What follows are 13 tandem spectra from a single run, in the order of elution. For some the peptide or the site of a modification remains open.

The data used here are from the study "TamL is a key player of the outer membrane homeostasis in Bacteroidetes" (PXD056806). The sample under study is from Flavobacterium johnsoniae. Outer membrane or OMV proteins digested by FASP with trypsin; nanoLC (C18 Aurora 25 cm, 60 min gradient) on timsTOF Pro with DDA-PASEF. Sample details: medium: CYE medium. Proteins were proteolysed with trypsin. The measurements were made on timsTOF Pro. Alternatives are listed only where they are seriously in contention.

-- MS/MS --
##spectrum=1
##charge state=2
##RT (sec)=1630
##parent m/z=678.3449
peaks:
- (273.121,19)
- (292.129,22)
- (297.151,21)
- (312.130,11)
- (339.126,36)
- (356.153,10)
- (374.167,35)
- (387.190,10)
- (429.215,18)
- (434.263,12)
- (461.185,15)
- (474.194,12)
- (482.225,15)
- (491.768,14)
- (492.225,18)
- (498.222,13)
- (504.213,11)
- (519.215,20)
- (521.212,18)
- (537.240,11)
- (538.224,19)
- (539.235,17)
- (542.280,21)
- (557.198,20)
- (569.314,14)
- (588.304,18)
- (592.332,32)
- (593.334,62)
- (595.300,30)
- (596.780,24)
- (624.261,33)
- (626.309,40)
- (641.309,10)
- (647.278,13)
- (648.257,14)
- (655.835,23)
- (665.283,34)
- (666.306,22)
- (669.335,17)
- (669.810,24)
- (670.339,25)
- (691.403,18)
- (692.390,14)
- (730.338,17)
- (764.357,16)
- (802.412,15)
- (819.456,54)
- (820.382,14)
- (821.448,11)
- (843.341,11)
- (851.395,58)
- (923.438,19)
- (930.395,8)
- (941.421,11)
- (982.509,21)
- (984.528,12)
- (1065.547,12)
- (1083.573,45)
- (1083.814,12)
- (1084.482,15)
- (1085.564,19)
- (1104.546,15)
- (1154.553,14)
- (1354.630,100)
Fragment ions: 434.263 [y4]; 592.332 [y6]; 691.403 [y7]; 819.456 [y8]; 982.509 [y9]; 491.768 [y9 2+]; 1083.573 [y10]; 542.280 [y10 2+]; 273.121 [b3]; 374.167 [b4]; 537.240 [b5]; 665.283 [b6]; 764.357 [b7]; 851.395 [b8]; 1065.547 [y10-H2O]; 626.309 [y12-NH3 2+]; 356.153 [b4-H2O]; 519.215 [b5-H2O]; 647.278 [b6-H2O]; 648.257 [b6-NH3]; 1104.546 [b11-H2O]; 669.335 [precursor-H2O 2+]
Candidate peptides: {"SGQTYQVSASISK": "99%"}
Molecular formula: C57H94N16O22; Calculated monoisotopic mass: 1354.6729 Da; Intensity explained: 38%; Protein match: RagB/SusD domain protein (Fjoh_3944, A5FCW3); Position in protein: 367-379

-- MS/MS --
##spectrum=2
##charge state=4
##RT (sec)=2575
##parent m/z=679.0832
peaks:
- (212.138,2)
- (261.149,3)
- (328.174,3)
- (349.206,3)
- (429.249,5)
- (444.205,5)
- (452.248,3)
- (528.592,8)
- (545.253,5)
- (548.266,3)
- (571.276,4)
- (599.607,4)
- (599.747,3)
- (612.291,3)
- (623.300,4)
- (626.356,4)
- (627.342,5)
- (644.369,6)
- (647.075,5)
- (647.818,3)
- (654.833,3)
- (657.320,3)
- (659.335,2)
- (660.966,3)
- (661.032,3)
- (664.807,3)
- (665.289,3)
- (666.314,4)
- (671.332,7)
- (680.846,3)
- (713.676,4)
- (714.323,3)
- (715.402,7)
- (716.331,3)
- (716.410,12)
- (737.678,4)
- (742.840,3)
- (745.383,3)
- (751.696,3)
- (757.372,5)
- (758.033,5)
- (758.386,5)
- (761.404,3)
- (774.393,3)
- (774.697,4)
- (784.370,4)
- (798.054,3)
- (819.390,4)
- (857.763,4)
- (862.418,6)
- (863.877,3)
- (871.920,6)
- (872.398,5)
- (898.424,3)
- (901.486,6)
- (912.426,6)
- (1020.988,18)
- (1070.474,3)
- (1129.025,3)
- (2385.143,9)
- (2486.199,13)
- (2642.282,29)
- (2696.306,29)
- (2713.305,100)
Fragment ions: 429.249 [y4]; 644.369 [y6]; 715.402 [y7]; 901.486 [y8]; 528.592 [y13 3+]; 657.320 [y16 3+]; 1020.988 [y17 2+]; 757.372 [y19 3+]; 2385.143 [y20]; 862.418 [y22 3+]; 2642.282 [y23]; 444.205 [b5]; 545.253 [b6]; 626.356 [y6-H2O]; 627.342 [y6-NH3]; 349.206 [y7-H2O 2+]; 912.426 [y15-NH3 2+]; 328.174 [b7-H2O 2+]; 1070.474 [b19-NH3 2+]; 2713.305 [precursor]
Candidate peptides: {"AGTVDTKAEQEDKFYEWASKPANK": "99%"}
Molecular formula: C120H181N31O41; Calculated monoisotopic mass: 2712.3031 Da; Intensity explained: 54%; Protein match: Dipeptidyl-peptidase (SAMN05444388_103407, A0A1M5LBB3); Position in protein: 341-364

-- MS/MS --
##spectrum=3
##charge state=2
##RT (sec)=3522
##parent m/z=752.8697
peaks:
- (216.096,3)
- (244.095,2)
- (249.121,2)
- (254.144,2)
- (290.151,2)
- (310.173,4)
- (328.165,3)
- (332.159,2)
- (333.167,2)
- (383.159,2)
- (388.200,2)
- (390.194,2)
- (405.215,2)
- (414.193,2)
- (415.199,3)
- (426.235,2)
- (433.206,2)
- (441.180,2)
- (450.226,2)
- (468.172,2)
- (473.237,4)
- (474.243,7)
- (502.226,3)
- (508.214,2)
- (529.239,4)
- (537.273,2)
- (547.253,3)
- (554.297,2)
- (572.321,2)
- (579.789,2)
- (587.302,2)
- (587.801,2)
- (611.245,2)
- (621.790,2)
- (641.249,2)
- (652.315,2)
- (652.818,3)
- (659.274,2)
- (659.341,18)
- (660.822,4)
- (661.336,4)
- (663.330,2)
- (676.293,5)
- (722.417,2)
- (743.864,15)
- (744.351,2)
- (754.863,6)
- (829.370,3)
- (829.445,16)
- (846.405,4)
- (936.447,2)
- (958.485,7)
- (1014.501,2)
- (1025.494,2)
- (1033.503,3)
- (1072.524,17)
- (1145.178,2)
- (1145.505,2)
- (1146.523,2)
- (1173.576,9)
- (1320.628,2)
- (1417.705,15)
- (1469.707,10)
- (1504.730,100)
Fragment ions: 310.173 [y2]; 473.237 [y3]; 659.341 [y5]; 829.445 [y7]; 958.485 [y8]; 1072.524 [y9]; 1173.576 [y10]; 587.302 [y10 2+]; 1320.628 [y11]; 660.822 [y11 2+]; 1417.705 [y12]; 332.159 [b3]; 433.206 [b4]; 547.253 [b5]; 676.293 [b6]; 846.405 [b8]; 554.297 [y4-H2O]; 652.315 [y11-NH3 2+]; 415.199 [b4-H2O]; 529.239 [b5-H2O]; 659.274 [b6-NH3]; 829.370 [b8-NH3]; 1014.501 [b10-H2O]; 405.215 [a4]; 743.864 [precursor-H2O 2+]; 744.351 [precursor-NH3 2+]; 1504.730 [precursor]; 216.096 [int TN]; 249.121 [int FT]; 587.801 [y10 2+ isotope]
Candidate peptides: {"SPFTNEGISVYYK": "99%"}
Molecular formula: C70H101N15O22; Calculated monoisotopic mass: 1503.7246 Da; Intensity explained: 74%; Protein match: Outer membrane receptor proteins, mostly Fe transport (SAMN05444388_10813, A0A1M5R4S5); Position in protein: 229-241

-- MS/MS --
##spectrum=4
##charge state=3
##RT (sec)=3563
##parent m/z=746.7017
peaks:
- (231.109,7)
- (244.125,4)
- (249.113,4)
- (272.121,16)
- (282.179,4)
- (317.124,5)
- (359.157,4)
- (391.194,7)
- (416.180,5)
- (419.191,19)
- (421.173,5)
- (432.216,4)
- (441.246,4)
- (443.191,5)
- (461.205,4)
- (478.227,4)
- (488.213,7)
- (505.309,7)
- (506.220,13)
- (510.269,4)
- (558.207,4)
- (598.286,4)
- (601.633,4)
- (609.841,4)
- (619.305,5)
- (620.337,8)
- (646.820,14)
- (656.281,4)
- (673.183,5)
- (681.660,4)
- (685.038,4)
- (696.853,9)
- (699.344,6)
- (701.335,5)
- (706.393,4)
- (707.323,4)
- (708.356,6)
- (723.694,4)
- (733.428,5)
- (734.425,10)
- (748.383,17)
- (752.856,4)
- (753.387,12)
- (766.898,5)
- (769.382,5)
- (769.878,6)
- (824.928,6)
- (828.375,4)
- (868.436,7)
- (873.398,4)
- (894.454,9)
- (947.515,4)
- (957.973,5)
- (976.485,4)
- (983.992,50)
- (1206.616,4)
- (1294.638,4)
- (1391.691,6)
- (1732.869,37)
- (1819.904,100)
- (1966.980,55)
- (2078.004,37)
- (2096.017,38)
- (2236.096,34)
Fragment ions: 505.309 [y4]; 620.337 [y5]; 733.428 [y6]; 947.515 [y8]; 646.820 [y11 2+]; 1391.691 [y12]; 1732.869 [y16]; 1819.904 [y17]; 1966.980 [y18]; 983.992 [y18 2+]; 2096.017 [y19]; 699.344 [y19 3+]; 272.121 [b3]; 419.191 [b4]; 506.220 [b5]; 2078.004 [y19-H2O]; 488.213 [b5-H2O]; 244.125 [a3]; 478.227 [a5]; 421.173 [int EFSG]
Candidate peptides: {"AAEFSGGNLVSEEDVIDTTKR": "99%"}
Molecular formula: C94H152N26O37; Calculated monoisotopic mass: 2237.0812 Da; Intensity explained: 62%; Protein match: DNA topoisomerase (ATP-hydrolyzing) (SAMN05444388_105218, A0A1M5P320); Position in protein: 139-159

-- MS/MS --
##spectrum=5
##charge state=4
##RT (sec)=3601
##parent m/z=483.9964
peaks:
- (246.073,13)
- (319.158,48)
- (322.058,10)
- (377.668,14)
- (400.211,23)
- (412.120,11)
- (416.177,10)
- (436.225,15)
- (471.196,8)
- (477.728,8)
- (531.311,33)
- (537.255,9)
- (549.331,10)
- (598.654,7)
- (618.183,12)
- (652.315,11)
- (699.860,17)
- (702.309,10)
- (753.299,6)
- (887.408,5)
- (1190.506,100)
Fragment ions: 319.158 [y3]; 531.311 [y5]; 702.309 [b5]; 416.177 [b6 2+]; 1190.506 [b9]; 400.211 [y4-H2O]
Candidate peptides: {"MYNRHEMLDIVIVDGK": "90%"}
Molecular formula: C84H137N23O25S2; Calculated monoisotopic mass: 1931.9597 Da; Intensity explained: 59%; Protein match: succinate dehydrogenase (sdhA, A0A1J7BXZ7); Position in protein: 185-200

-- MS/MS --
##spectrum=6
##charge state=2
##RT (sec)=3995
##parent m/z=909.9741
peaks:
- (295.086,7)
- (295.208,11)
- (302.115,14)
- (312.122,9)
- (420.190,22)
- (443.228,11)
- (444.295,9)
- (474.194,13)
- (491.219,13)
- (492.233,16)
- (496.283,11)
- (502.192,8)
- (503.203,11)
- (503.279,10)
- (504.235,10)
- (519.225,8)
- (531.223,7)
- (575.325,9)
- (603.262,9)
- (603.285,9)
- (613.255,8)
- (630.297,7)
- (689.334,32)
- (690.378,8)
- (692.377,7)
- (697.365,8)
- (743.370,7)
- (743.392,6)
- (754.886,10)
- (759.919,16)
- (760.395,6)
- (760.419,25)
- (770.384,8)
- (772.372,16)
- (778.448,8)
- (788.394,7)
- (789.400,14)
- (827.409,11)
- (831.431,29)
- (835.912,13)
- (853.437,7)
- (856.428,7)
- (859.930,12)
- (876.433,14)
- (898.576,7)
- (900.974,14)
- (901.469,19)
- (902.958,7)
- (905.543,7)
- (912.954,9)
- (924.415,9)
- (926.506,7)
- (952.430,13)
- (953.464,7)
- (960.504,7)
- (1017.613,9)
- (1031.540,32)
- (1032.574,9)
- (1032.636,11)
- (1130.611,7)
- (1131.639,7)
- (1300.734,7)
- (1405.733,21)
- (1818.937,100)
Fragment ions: 831.431 [y7]; 1031.540 [y9]; 1130.611 [y10]; 1300.734 [y12]; 759.919 [y14 2+]; 519.225 [b5]; 689.334 [b7]; 788.394 [b8]; 926.506 [y8-H2O]; 502.192 [b5-NH3]; 770.384 [b8-H2O]; 760.395 [a8]; 900.974 [precursor-H2O 2+]; 901.469 [precursor-NH3 2+]; 1818.937 [precursor]; 443.228 [int SIQN]; 760.419 [y14 2+ isotope]
Candidate peptides: {"GQDFAGLVSIQNTNNLK": "90%"}
Molecular formula: C78H127N23O27; Calculated monoisotopic mass: 1817.9272 Da; Intensity explained: 42%

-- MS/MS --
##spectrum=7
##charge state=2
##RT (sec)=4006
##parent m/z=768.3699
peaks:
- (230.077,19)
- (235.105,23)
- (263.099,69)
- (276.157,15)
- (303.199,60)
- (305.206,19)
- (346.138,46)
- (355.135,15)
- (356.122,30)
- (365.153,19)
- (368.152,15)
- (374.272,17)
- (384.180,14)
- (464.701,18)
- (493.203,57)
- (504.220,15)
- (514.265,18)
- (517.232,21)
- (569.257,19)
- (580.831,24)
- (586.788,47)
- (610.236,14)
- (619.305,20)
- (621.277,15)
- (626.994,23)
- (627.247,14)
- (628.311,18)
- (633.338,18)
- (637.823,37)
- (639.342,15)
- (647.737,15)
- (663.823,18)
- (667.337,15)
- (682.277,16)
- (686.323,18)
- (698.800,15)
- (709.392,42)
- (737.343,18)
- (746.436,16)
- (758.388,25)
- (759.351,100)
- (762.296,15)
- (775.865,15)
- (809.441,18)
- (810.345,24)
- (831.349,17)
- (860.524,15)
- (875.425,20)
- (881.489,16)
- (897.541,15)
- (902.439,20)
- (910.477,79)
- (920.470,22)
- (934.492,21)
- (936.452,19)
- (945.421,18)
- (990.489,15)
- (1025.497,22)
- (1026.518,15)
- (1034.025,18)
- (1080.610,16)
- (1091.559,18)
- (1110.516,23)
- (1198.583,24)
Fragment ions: 303.199 [y3]; 910.477 [y8]; 1025.497 [y9]; 586.788 [y10 2+]; 263.099 [b2]; 628.311 [y11-H2O 2+]; 346.138 [b3-H2O]; 493.203 [b4-H2O]; 235.105 [a2]; 759.351 [precursor-H2O 2+]
Candidate peptides: {"FDTFDTTYEIVGK": "99%"}
Molecular formula: C71H102N14O24; Calculated monoisotopic mass: 1534.7191 Da; Intensity explained: 34%

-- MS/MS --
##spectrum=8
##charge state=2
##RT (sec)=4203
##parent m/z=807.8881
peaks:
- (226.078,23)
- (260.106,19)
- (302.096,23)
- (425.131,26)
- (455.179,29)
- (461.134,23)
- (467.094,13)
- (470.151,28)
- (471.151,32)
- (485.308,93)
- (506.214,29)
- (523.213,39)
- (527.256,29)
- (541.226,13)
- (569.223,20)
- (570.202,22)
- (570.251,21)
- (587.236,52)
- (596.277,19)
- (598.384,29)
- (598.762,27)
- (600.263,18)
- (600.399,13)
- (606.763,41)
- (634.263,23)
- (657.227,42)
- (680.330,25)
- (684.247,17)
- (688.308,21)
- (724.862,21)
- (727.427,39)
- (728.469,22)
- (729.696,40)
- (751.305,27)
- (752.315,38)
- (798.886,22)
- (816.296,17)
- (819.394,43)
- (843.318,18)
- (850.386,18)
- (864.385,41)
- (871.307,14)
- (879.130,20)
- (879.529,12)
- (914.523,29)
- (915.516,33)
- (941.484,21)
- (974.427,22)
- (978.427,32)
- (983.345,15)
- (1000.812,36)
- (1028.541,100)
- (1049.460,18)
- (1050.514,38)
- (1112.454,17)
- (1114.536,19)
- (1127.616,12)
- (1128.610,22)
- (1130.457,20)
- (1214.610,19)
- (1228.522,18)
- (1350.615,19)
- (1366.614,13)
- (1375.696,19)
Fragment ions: 485.308 [y5]; 598.384 [y6]; 727.427 [y7]; 1028.541 [y9]; 1127.616 [y10]; 587.236 [b5]; 1130.457 [b9]; 226.078 [b2-H2O]; 470.151 [b4-H2O]; 569.223 [b5-H2O]; 570.202 [b5-NH3]; 684.247 [b6-H2O]; 871.307 [b7-NH3]; 1112.454 [b9-H2O]; 798.886 [precursor-H2O 2+]
Candidate peptides: {"ENDEVDWELPAGIK": "90%"}
Molecular formula: C71H107N17O26; Calculated monoisotopic mass: 1613.7573 Da; Intensity explained: 29%; Protein match: Regulator of nucleoside diphosphate kinase (SAMN05444388_10668, A0A1M5PV97); Position in protein: 103-116

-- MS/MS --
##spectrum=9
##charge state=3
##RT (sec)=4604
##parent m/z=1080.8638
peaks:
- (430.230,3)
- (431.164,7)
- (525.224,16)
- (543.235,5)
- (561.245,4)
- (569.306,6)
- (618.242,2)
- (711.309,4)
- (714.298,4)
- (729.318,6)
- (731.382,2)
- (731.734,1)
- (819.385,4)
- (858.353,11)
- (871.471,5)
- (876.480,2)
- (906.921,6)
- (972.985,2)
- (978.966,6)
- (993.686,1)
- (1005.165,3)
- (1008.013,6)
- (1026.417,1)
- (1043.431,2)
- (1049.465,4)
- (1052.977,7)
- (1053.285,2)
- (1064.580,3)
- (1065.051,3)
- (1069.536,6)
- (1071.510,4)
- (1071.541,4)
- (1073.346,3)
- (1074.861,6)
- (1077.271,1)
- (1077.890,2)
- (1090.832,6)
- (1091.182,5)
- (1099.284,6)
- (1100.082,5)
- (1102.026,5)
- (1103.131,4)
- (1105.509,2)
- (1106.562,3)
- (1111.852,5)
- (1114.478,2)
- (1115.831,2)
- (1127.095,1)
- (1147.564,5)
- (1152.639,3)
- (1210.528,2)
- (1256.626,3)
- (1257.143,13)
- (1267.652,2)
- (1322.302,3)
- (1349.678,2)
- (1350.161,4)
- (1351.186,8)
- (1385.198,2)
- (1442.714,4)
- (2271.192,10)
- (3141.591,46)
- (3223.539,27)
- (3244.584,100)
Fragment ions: 430.230 [y4]; 569.306 [y11 2+]; 1256.626 [y24 2+]; 1349.678 [y25 2+]; 1385.198 [y26 2+]; 543.235 [b5]; 729.318 [b6]; 858.353 [b7]; 1043.431 [b9]; 1114.478 [b10]; 525.224 [b5-H2O]; 711.309 [b6-H2O]; 1026.417 [b9-NH3]; 1210.528 [b11-NH3]; 1074.861 [precursor-H2O 3+]
Candidate peptides: {"LDENAWENAAIASDFITLEPDNGKPVPEGK": "90%"}
Molecular formula: C143H218N36O50; Calculated monoisotopic mass: 3239.5623 Da; Intensity explained: 16%; Protein match: Uncharacterized protein (Fjoh_1765, A5FJ27); Position in protein: 38-67

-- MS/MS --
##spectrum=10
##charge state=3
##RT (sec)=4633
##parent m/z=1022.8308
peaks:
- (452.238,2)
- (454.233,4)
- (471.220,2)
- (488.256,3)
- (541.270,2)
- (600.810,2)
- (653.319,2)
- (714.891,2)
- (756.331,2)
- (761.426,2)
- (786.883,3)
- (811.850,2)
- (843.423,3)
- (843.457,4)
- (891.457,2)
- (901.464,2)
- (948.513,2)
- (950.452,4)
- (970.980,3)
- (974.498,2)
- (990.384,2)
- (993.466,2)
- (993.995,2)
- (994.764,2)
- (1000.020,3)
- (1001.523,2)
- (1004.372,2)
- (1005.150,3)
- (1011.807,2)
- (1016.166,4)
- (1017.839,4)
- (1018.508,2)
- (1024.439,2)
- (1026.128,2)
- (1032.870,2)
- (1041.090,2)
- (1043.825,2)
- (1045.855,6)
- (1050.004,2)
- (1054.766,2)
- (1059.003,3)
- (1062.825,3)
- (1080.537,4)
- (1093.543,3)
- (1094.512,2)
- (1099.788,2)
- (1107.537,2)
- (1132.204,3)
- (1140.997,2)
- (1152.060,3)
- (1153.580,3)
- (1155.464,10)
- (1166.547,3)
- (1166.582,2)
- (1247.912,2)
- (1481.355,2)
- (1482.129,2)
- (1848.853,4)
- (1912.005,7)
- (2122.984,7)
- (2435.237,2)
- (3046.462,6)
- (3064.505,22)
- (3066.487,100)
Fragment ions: 1155.464 [y10]; 1848.853 [y16]; 452.238 [b8 2+]; 974.498 [b9]; 714.891 [b13 2+]; 1912.005 [b17]; 1000.020 [b18 2+]; 600.810 [b11-H2O 2+]; 891.457 [b16-NH3 2+]; 3066.487 [precursor]
Candidate peptides: {"DRFSIGINAMLPIQQNLSNGNMEANYR": "60%"}

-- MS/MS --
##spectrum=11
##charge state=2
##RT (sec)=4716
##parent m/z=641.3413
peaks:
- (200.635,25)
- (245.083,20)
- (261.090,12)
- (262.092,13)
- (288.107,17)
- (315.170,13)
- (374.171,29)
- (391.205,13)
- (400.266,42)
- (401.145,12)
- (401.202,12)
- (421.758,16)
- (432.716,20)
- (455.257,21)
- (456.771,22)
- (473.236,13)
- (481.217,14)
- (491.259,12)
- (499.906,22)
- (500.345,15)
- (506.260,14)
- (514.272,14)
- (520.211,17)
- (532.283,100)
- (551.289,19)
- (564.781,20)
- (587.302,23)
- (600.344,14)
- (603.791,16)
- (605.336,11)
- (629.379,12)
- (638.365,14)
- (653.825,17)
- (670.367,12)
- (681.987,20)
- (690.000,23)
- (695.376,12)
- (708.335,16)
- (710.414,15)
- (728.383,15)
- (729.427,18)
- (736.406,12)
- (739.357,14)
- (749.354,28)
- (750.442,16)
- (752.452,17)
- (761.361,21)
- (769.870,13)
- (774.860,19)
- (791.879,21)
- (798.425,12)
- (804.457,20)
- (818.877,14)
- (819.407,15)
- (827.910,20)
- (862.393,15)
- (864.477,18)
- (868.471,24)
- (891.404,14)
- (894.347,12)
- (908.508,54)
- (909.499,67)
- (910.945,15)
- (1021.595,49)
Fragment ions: 750.442 [y6]; 908.508 [y8]; 1021.595 [y9]; 261.090 [b2]; 374.171 [b3]; 506.260 [y4-H2O]; 804.457 [y7-NH3]
Candidate peptides: {"MEISALLETFK": "90%"}
Molecular formula: C58H96N12O18S; Calculated monoisotopic mass: 1280.6686 Da; Intensity explained: 15%; Protein match: Acetolactate synthase small subunit (SAMN05444388_110125, A0A1M5ST35); Position in protein: 163-173

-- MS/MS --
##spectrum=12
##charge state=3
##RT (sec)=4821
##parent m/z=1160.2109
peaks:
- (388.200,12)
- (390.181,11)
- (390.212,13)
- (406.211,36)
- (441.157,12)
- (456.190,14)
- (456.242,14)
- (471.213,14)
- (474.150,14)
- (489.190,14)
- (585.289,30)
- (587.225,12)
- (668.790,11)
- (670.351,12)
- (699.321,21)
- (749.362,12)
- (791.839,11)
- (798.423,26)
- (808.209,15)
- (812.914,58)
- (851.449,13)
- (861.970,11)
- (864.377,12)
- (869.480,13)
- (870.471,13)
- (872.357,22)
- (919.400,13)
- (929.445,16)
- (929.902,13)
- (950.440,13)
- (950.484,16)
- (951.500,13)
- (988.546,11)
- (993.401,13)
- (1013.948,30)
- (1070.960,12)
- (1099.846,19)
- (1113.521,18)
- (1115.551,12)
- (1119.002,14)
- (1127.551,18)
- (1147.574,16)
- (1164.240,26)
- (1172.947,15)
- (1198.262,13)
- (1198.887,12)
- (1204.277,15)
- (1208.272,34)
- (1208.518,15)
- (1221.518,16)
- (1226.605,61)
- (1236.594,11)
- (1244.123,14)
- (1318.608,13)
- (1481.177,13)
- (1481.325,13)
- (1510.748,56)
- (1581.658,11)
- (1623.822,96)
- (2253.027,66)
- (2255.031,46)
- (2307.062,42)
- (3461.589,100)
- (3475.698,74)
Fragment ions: 406.211 [y3]; 749.362 [y6]; 864.377 [y7]; 993.401 [y8]; 1221.518 [y10]; 2253.027 [y19]; 456.242 [b4]; 585.289 [b5]; 699.321 [b6]; 1113.521 [b10]; 1226.605 [b11]; 1510.748 [b14]; 1623.822 [b15]; 388.200 [y3-H2O]; 919.400 [y15-H2O 2+]; 474.150 [int EDND]
Candidate peptides: {"LNDIENQTNAILNGLIYEDNDIEDDDIQMK": "90%"}
Molecular formula: C146H232N38O58S; Calculated monoisotopic mass: 3477.6093 Da; Intensity explained: 34%; Protein match: DUF4403 family protein (SAMN05444388_101247, A0A1M5G568); Position in protein: 55-84

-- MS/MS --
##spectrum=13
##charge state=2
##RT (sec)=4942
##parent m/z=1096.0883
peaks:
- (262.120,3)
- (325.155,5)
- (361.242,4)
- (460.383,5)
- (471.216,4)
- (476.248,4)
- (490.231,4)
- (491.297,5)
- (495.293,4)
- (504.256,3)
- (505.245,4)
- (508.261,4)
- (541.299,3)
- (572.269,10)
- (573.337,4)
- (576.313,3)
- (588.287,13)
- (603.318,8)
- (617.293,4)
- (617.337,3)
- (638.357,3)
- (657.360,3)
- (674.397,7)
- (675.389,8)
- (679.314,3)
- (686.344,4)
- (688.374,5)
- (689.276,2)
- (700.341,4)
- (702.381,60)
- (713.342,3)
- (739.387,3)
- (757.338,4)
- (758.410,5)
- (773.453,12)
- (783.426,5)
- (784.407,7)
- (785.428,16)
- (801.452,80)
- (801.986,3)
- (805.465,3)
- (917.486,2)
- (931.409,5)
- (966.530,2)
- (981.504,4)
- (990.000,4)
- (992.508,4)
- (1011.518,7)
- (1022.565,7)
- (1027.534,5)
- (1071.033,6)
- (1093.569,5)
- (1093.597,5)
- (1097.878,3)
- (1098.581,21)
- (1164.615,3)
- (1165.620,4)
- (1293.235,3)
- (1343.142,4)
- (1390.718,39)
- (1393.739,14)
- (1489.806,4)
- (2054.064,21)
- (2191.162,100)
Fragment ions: 361.242 [y3]; 1022.565 [y9]; 1093.597 [y10]; 1164.615 [y11]; 1390.718 [y13]; 1489.806 [y14]; 990.000 [y18 2+]; 603.318 [b5]; 702.381 [b6]; 801.452 [b7]; 1027.534 [b9]; 1098.581 [b10]; 785.428 [y7-NH3]; 981.504 [y18-NH3 2+]; 783.426 [b7-H2O]; 773.453 [a7]; 2191.162 [precursor]; 262.120 [int FN]; 490.231 [int FNEV]; 1165.620 [y11 isotope]
Candidate peptides: {"VLFNEVVPEAAGYINDVLTK": "90%"}
Molecular formula: C101H159N23O31; Calculated monoisotopic mass: 2190.1572 Da; Intensity explained: 64%; Protein match: DNA-directed RNA polymerase subunit beta' (rpoC, A5FIJ4); Position in protein: 599-618